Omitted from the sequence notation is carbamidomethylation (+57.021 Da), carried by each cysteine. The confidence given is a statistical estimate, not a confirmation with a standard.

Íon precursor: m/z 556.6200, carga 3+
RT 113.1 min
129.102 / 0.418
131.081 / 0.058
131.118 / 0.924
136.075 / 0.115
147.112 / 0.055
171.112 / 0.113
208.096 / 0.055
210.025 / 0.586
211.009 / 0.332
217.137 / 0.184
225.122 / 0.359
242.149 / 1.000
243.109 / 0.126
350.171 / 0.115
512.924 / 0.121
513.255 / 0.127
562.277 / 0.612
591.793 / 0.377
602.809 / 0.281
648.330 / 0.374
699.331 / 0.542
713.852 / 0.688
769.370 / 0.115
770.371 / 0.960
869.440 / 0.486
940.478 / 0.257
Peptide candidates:
* LQMLNQAVAHGAQMR, confident, 99%
Modifications: none
Chemical formula: C69H118N24O20S2
Monoisotopic mass: 1666.8396 Da
Bonds covered: 8 of 14
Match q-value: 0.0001
Protein match: Sarcosine oxidase (PP_3775, Q88GE9)
Position in protein: 154-168
Protein's organism: Pseudomonas putida
Labelled peaks: 171.112 int AV; 225.122 b2-NH3+; 242.149 b2+; 243.109 int NQ; 350.171 y6++; 562.277 y5+; 591.793 y11++; 648.330 y12++; 699.331 y6+; 713.852 y13++; 769.370 y14-NH3++; 770.371 y7+; 869.440 y8+; 940.478 y9+

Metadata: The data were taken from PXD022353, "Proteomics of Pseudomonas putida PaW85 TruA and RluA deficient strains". Sample source (organism): Pseudomonas putida KT2440. The sample: strain: PaW85 (KT2440 isogenic); material: whole cells; genotype: wild type; medium: M9 glucose + casamino acids; time: mid-log phase. The peptides result from digestion with trypsin. The data come from LTQ Orbitrap XL.